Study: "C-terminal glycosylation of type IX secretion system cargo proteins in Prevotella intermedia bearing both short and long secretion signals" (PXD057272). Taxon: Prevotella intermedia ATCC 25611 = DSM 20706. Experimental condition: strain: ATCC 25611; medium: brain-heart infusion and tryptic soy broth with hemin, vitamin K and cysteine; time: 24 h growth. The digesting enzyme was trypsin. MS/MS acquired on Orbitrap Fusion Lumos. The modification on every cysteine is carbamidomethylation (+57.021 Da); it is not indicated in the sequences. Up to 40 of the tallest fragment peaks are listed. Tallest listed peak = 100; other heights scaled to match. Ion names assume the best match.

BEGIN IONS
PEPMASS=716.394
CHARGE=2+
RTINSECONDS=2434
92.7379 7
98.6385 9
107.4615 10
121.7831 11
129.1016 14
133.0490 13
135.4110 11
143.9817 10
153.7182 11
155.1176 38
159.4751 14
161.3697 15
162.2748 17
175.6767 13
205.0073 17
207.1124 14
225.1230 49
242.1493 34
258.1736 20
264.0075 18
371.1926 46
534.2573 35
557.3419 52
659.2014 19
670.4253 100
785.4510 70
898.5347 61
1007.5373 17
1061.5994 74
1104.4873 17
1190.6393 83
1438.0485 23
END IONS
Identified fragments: y5 at 557.34, y6 at 670.43, y7 at 785.45, y8 at 898.53, y9 at 1061.60, y10 at 1190.64, b2 at 242.15, b3 at 371.19, b4 at 534.26, b2-NH3 at 225.12
Best hit: (+26)-SKEYIDIPAITR
Estimated confidence: likely